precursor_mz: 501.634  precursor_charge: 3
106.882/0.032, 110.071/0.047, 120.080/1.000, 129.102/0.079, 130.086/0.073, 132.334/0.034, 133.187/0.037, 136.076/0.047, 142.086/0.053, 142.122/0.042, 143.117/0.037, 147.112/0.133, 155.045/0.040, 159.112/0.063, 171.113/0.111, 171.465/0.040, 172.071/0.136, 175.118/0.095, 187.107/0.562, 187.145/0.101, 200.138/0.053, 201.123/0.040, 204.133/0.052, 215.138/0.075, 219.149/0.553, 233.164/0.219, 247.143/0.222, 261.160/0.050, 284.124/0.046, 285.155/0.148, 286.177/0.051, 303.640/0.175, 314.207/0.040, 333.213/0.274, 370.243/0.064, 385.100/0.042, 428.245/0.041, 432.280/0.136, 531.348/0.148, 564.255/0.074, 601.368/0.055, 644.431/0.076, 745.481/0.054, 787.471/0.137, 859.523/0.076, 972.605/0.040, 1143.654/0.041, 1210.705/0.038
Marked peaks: y1 +K = 147.112 | y2 +K(+58.01) = 333.213 | y3 +V = 432.280 | y4 +V = 531.348 | y5 +L = 644.431 | y6 +T = 745.481 | y7 +N = 859.523 | y8 +L = 972.605 | b2 +VF = 247.143 | y1-H2O = 129.102 | y1-NH3 = 130.086 | y5-NH3++ = 314.207 | a2 = 219.149 | IG-CO internal = 143.117 | IG internal = 171.113 | GN internal = 172.071 | TL-CO internal = 187.145 | TL internal = 215.138 | FI-CO internal = 233.164 | FI internal = 261.160 | IGN internal = 285.155 | VK(+58.01) internal = 286.177 | NTLV internal = 428.245 | imm F = 120.080
Assignment: VFIGNLNTLVVK(+58.01)K - 75%; alternatively other - 25%
Measured neutral mass: 1501.880 Da

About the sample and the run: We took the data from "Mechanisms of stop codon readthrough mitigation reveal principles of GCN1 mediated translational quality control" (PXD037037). Species listed for the study: Caenorhabditis elegans and Homo sapiens. Digestion was done with trypsin. Peptides were fragmented with HCD and the spectra were recorded on Q Exactive HF.